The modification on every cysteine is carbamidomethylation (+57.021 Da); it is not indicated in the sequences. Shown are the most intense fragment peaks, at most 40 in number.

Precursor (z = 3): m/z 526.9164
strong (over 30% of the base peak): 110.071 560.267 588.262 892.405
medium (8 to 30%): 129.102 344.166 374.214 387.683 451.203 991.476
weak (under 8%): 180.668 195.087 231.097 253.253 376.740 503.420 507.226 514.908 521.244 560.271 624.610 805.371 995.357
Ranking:
* HGANAHVSGSTADAQR (90%)
Modified residues: none
Elemental formula: C62H99N25O24
Theoretical neutral mass: 1577.7295 Da
Bonds covered: 7 of 15
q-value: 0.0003
Species: Nematostella vectensis
Measured neutral mass: 1577.727 Da
Peak identities: 588.262 is b(6) | 110.071 is immonium H | 892.405 is y(9) | 560.267 is a(6) | 451.203 is b(5) | 387.683 is b(8)^2 | 374.214 is y(3) | 991.476 is y(10) | 344.166 is b(7)^2 | 560.271 is y(5) | 805.371 is y(8) | 195.087 is b(2) | 521.244 is parent-17^3

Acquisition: Taxonomy: Nematostella vectensis. The enzyme used for digestion was trypsin. Acquired on Q Exactive. Multiply charged fragments may be listed at their singly charged m/z, since the data were charge-deconvoluted.